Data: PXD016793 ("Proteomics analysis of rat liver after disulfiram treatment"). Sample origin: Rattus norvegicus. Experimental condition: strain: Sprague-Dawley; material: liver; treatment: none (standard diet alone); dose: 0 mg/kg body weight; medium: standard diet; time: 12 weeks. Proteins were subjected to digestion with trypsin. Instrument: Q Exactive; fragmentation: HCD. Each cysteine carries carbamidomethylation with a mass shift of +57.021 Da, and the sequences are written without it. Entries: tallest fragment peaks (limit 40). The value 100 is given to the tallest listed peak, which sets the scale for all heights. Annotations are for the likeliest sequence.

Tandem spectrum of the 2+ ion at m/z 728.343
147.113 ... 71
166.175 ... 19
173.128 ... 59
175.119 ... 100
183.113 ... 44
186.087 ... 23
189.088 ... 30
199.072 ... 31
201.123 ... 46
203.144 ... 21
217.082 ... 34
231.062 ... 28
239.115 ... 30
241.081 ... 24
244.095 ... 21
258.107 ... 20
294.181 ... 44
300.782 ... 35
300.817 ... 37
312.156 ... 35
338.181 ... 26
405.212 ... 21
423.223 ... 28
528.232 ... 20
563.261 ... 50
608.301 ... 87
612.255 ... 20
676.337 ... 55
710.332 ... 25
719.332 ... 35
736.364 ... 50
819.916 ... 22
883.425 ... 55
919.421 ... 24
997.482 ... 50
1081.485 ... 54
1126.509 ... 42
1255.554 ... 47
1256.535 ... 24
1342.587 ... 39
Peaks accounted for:
mz,ion
147.113,y1 +K
294.181,y2 +F
423.223,y3 +E
608.301,y5 +GQ
736.364,y6 +Q
883.425,y7 +F
997.482,y8 +N
1126.509,y9 +E
1255.554,y10 +E
1342.587,y11 +S
201.123,b2 +LS
405.212,y3-H2O
183.113,b2-H2O
312.156,b3-H2O
173.128,a2
719.332,precursor-H2O^2+
186.087,QG internal
189.088,SE-CO internal
199.072,SE-H2O internal
217.082,SE internal
258.107,QE internal
Sequences that fit:
- LSEENFQGQEFK [very strong]
Share of listed intensity explained: 58% | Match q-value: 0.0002 | Protein's organism: Rattus norvegicus | Observed mass: 1454.671 Da